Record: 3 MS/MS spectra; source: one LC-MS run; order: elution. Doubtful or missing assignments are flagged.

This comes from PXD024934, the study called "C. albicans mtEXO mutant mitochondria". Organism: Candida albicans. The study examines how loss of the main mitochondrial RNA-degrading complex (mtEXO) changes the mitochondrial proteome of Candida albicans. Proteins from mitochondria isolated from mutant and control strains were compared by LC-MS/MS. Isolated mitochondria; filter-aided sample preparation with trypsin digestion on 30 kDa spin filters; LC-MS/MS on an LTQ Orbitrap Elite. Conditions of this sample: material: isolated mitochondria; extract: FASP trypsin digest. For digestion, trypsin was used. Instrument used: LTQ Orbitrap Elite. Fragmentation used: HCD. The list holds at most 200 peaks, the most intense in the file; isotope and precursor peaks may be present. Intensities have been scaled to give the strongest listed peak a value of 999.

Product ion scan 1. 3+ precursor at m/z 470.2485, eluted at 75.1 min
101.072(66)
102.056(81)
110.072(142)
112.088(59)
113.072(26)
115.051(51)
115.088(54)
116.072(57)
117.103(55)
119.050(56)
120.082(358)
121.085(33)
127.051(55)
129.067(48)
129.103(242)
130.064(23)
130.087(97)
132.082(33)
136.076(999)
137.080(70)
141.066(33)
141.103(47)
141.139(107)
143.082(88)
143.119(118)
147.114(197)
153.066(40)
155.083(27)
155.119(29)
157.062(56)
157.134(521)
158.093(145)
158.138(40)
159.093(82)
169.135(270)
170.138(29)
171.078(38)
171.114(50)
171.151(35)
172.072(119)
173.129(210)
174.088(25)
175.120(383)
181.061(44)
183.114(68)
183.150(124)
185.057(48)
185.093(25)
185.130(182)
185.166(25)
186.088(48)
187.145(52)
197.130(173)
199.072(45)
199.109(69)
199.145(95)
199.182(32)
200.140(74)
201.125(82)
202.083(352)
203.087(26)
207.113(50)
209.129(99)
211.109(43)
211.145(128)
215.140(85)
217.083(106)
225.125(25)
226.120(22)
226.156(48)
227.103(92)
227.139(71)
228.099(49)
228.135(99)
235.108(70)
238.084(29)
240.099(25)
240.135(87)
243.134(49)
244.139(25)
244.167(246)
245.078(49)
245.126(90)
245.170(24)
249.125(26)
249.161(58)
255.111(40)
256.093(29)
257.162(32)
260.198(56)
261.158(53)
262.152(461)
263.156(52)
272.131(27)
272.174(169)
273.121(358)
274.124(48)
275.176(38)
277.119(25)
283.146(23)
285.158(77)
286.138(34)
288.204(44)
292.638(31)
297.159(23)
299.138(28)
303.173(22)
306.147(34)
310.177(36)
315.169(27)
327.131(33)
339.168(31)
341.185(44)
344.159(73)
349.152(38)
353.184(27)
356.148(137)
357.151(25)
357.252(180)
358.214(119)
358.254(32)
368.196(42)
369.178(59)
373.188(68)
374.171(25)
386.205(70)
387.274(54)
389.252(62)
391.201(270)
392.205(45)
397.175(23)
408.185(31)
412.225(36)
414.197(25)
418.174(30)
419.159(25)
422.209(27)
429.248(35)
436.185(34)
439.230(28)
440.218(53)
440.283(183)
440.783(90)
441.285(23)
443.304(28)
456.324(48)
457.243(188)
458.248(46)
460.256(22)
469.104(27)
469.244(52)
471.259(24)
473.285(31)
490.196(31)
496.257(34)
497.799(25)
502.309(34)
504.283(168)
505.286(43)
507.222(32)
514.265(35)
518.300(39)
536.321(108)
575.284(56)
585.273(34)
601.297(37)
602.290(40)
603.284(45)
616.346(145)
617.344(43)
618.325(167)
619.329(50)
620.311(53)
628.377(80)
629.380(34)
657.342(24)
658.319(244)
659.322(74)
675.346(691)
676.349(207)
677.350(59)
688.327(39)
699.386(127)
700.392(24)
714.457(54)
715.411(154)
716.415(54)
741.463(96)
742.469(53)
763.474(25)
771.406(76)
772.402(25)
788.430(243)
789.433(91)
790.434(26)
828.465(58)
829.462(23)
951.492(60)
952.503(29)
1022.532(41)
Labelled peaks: 175.120 -> y_1 +R; 262.152 -> y_2 +S; 504.283 -> y_4 +LE; 618.325 -> y_5 +N; 675.346 -> y_6 +G; 788.430 -> y_7 +I; 951.492 -> y_8 +Y; 1022.532 -> y_9 +A; 185.130 -> b_2 +AL; 386.205 -> b_4 +SN; 457.243 -> b_5 +A; 620.311 -> b_6 +Y; 158.093 -> y_1-NH3; 245.126 -> y_2-NH3; 373.188 -> y_3-H2O; 374.171 -> y_3-NH3; 601.297 -> y_5-NH3; 657.342 -> y_6-H2O; 658.319 -> y_6-NH3; 771.406 -> y_7-NH3; 368.196 -> b_4-H2O; 369.178 -> b_4-NH3; 439.230 -> b_5-H2O; 440.218 -> b_5-NH3; 603.284 -> b_6-NH3; 157.134 -> a_2; 244.167 -> a_3; 429.248 -> a_5; 143.119 -> internal IG-CO; 171.114 -> internal IG; 172.072 -> internal GN; 173.129 -> internal LS-CO; 174.088 -> internal SN-CO; 183.114 -> internal LS-H2O; 186.088 -> internal NA; 199.072 -> internal ES-H2O; 200.140 -> internal NL-CO; 201.125 -> internal LS; 202.083 -> internal SN; 207.113 -> internal AY-CO; 215.140 -> internal LE-CO; 217.083 -> internal ES; 225.125 -> internal LE-H2O; 228.135 -> internal NL; 235.108 -> internal AY; 243.134 -> internal LE; 255.111 -> internal SNA-H2O; 273.121 -> internal SNA; 285.158 -> internal IGN; 297.159 -> internal LSN-H2O; 315.169 -> internal LSN; 349.152 -> internal NAY; 414.197 -> internal GNLE; 436.185 -> internal SNAY; 102.056 -> immonium E; 112.088 -> immonium R-NH3; 136.076 -> immonium Y; 137.080 -> immonium Y isotope; 158.138 -> a_2 isotope; 203.087 -> internal SN isotope; 245.170 -> a_3 isotope; 263.156 -> y_2 isotope; 274.124 -> internal SNA isotope; 458.248 -> b_5 isotope; 505.286 -> y_4 isotope; 619.329 -> y_5 isotope; 659.322 -> y_6-NH3 isotope; 676.349 -> y_6 isotope; 677.350 -> y_6 2nd isotope; 789.433 -> y_7 isotope; 790.434 -> y_7 2nd isotope; 952.503 -> y_8 isotope
Candidate: ALSNAYIGNLESR picked at isotope +1, 99%
Elemental formula: C60H98N18O21
Matched intensity: 52%
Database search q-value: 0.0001
Measured neutral mass: 1407.724 Da (M+1 peak)
Stretches of unproven order: A1-L2, S3-N4, L10-E11

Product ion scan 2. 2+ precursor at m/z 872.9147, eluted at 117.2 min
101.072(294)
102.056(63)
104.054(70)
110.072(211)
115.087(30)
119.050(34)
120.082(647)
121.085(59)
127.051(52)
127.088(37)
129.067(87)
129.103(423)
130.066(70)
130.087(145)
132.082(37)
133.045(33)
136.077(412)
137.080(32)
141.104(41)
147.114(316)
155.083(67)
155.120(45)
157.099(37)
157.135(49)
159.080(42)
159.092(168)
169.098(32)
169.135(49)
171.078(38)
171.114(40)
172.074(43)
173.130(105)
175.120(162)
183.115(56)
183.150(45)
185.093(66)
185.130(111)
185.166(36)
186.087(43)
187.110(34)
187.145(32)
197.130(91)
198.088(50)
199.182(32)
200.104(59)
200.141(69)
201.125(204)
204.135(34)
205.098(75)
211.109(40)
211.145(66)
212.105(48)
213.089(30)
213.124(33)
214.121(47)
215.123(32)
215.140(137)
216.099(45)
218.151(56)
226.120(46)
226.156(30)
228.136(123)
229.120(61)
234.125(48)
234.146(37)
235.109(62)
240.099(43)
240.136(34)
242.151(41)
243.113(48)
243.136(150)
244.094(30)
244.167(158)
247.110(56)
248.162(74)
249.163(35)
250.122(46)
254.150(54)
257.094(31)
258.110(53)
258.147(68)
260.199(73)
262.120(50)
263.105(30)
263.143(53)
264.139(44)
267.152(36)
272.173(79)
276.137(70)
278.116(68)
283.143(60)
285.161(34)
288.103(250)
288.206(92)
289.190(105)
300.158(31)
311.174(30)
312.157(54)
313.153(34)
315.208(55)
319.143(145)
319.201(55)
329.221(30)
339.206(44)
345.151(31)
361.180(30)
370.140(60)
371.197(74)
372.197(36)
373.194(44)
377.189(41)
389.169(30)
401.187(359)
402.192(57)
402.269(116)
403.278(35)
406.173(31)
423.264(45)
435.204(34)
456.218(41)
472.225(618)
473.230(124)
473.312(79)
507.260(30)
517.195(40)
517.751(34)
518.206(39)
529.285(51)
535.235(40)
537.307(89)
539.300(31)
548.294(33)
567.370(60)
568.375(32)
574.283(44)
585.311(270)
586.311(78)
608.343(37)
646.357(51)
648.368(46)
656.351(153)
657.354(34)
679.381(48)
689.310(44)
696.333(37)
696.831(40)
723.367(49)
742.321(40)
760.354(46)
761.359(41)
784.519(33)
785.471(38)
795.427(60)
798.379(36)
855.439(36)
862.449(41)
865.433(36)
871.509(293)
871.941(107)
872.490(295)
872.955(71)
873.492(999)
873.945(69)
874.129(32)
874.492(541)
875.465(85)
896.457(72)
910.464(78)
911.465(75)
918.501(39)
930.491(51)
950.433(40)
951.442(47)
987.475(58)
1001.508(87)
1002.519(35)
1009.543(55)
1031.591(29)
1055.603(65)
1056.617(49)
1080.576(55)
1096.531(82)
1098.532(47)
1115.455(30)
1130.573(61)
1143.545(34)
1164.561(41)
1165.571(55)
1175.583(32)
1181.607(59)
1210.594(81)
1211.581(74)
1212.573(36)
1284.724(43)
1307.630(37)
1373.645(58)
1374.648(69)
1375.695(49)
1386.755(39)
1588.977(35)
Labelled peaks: 147.114 -> y_1 +K; 248.162 -> y_2 +T; 319.201 -> y_3 +A; 648.368 -> y_6 +SEL; 795.427 -> y_7 +F; 910.464 -> y_8 +D; 1096.531 -> y_9 +W; 1210.594 -> y_10 +N; 1373.645 -> y_11 +Y; 243.136 -> b_2 +LE; 371.197 -> b_3 +Q; 129.103 -> y_1-H2O; 130.087 -> y_1-NH3; 215.140 -> a_2; 406.173 -> internal QYN; 101.072 -> immonium Q; 102.056 -> immonium E; 120.082 -> immonium F; 136.077 -> immonium Y; 159.092 -> immonium W; 121.085 -> immonium F isotope; 137.080 -> immonium Y isotope; 911.465 -> y_8 isotope; 1374.648 -> y_11 isotope
Candidate: LEQYNWDFSELATK picked at isotope +1, 65%; alternatively LEQYN(deam)WDFSELATK, 20%
The extra dalton could be deamidation or an isotope peak.
Measured neutral mass: 1743.815 Da (M+1 peak)

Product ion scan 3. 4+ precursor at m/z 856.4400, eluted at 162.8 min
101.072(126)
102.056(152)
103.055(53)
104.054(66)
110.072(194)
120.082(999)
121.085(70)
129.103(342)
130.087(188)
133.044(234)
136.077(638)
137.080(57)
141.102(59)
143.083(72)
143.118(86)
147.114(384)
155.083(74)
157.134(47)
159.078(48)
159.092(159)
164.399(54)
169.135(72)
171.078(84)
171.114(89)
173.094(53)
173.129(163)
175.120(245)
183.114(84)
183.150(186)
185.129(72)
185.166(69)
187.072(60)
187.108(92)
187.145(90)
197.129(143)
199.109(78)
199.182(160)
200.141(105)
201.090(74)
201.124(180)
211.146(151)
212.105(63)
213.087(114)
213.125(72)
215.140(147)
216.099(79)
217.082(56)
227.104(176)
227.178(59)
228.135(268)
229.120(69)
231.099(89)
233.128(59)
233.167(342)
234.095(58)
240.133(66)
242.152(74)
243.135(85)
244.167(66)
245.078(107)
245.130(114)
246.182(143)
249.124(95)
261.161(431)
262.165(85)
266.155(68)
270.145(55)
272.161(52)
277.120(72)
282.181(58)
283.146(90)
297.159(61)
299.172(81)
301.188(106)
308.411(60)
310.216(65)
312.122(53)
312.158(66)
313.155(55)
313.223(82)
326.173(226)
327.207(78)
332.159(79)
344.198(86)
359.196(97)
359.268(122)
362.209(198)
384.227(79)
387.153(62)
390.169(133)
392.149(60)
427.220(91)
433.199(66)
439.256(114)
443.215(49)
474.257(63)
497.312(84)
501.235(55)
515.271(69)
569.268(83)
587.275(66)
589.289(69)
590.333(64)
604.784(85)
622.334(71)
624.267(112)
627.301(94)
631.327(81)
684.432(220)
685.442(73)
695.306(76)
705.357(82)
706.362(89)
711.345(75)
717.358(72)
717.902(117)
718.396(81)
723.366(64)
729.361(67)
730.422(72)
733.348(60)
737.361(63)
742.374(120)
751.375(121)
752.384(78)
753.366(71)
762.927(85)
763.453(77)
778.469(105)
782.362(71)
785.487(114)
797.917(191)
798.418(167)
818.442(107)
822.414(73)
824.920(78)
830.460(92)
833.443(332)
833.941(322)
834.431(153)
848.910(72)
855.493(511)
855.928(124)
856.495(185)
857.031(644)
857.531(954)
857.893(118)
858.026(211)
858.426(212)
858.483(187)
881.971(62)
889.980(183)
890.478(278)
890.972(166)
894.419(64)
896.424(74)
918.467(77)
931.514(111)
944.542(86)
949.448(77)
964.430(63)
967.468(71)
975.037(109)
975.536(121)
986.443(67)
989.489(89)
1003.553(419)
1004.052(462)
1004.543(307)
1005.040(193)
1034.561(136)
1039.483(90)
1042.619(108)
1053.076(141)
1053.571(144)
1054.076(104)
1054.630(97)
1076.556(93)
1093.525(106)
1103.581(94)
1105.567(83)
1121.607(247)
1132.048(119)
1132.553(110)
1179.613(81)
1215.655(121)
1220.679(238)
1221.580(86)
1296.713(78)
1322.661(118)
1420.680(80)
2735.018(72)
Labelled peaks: 147.114 -> y_1 +K; 246.182 -> y_2 +V; 359.268 -> y_3 +L; 684.432 -> y_6 +PLD; 785.487 -> y_7 +T; 1042.619 -> y_10 +SAV; 590.333 -> y_11++ +H; 717.902 -> y_14++ +GPT; 797.917 -> y_15++ +C(cam); 833.443 -> y_16++ +A; 889.980 -> y_17++ +I; 975.037 -> y_19++ +GI; 1003.553 -> y_20++ +G; 1053.076 -> y_21++ +V; 261.161 -> b_2 +LF; 362.209 -> b_3 +T; 751.375 -> b_6 +PEY; 129.103 -> y_1-H2O; 130.087 -> y_1-NH3; 824.920 -> y_16-NH3++; 344.198 -> b_3-H2O; 733.348 -> b_6-H2O; 896.424 -> b_7-H2O; 967.468 -> b_8-H2O; 233.167 -> a_2; 228.135 -> internal GGI; 272.161 -> internal AVT; 326.173 -> internal PLD; 327.207 -> internal VGGI; 359.196 -> internal SAVT; 390.169 -> internal PEY; 427.220 -> internal TPLD; 439.256 -> internal PLDL; 624.267 -> internal PEYYA; 695.306 -> internal PEYYAA; 102.056 -> immonium E; 110.072 -> immonium H; 120.082 -> immonium F; 133.044 -> immonium C(cam); 136.077 -> immonium Y; 121.085 -> immonium F isotope; 137.080 -> immonium Y isotope; 262.165 -> b_2 isotope; 752.384 -> b_6 isotope; 798.418 -> y_15++ isotope; 833.941 -> y_16++ isotope; 890.478 -> y_17++ isotope; 890.972 -> y_17++ 2nd isotope; 975.536 -> y_19++ isotope; 1004.052 -> y_20++ isotope; 1053.571 -> y_21++ isotope; 1054.076 -> y_21++ 2nd isotope
Candidate: LFTPEYYAAC(cam)TVGGIIAC(cam)GPTHSAVTPLDLVK picked at isotope +1, 99%
Elemental formula: C155H241N37O46S2
Matched intensity: 40%
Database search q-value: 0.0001
Measured neutral mass: 3421.731 Da (M+1 peak)
Stretches of unproven order: L1-F2, P4-Y6, Y7-T11, G14-I15, G19-T21, S23-V25, P27-D29